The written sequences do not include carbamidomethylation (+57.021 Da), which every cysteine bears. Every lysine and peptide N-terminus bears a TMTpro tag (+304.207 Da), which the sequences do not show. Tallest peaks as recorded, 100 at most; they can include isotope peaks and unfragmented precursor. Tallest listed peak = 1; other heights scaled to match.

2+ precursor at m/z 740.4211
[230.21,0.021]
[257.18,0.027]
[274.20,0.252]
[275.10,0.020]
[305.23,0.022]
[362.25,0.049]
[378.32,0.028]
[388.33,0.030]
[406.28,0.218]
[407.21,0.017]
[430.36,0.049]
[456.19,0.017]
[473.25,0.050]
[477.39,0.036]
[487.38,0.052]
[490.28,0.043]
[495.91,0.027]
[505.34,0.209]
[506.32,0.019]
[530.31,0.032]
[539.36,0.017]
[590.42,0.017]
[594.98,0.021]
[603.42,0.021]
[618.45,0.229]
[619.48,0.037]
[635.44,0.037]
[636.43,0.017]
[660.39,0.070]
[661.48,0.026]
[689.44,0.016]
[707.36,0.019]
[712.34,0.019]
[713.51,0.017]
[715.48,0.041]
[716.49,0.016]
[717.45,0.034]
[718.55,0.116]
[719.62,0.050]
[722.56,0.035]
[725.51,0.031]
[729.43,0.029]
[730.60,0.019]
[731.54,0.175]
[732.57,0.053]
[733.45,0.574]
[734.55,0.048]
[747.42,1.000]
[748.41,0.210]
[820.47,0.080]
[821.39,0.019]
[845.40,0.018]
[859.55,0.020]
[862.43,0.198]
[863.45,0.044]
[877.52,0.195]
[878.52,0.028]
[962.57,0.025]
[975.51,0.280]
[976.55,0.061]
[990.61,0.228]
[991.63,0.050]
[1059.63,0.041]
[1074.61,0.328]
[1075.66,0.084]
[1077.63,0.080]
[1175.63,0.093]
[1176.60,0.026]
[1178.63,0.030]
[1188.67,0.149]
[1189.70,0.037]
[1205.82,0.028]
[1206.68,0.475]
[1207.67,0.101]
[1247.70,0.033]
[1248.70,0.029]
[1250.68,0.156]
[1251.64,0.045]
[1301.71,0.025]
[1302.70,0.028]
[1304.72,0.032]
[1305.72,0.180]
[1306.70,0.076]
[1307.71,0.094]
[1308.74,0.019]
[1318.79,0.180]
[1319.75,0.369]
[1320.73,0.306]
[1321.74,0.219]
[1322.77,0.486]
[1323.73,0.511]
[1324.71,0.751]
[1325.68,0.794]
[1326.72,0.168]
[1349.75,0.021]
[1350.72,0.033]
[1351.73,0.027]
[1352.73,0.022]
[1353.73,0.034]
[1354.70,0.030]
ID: TVLDSGISEVR
Conf.: firm, 99%
Chemical formula: C57[13C]7H111N15[15N]2O22
Matched intensity: 54%
Source protein: Alpha-crystallin A chain (CRYAA, P02489)
Location: 55-65
Measured neutral mass: 1478.828 Da
Order taken from the database: none
Peaks accounted for:
- y7, 747.42
- b4, 733.45
- b9, 1206.68
- y10, 1074.61
- y9, 975.51
- y2, 274.20
- b3, 618.45
- b7, 990.61
- b1, 406.28
- y7 13C, 748.41
- b2, 505.34
- y8, 862.43
- b6, 877.52
- b10, 1305.72
- p-H2O²⁺, 731.54
- b9-H2O, 1188.67
- b9 13C, 1207.67
- y10 13C, 1075.66
- b5, 820.47
- b8, 1077.63
- b10 13C, 1306.70
- y6, 660.39
- y9 13C, 976.55
- b2-H2O, 487.38
- y4-NH3, 473.25
- b7 13C, 991.63
- b4 13C, 734.55
- y8 13C, 863.45
- y4, 490.28
- b4-H2O, 715.48
- b8-H2O, 1059.63
- b3 13C, 619.48
- b9-H2O 13C, 1189.70
- a2, 477.39
- a9, 1178.63
- y7-H2O, 729.43
- b6 13C, 878.52
- a1, 378.32
- y2-NH3, 257.18
- y6 13C, 661.48
- a7, 962.57
- y5, 603.42
- b6-H2O, 859.55
- b2 13C, 506.32
- b5 13C, 821.39
- a3, 590.42
- b1 13C, 407.21
- b4-H2O 13C, 716.49

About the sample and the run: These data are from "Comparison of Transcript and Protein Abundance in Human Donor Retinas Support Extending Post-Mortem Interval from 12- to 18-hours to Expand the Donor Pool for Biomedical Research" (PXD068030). The sample derives from Homo sapiens. The study tested whether extending the post-mortem interval from 12 to 18 hours changes transcript and protein abundance in human donor retinas. Paired eyes from 7 donors were used: the right eye retina was preserved at 12 hours and the left eye at 18 hours. Proteins were measured by TMTpro 16-plex quantitative proteomics, with all samples in one multiplex split into high-pH fractions. Conditions of this sample: material: retina (macular punch inferior to fovea); mixed in multiplex: post-mortem interval 12 h and 18 h, 7 donors; fraction: high pH fraction 21% acetonitrile. Digest: trypsin. Acquisition details: instrument Orbitrap Eclipse, fragmentation CID. Low-resolution MS/MS; allow 0.5 m/z on fragment masses.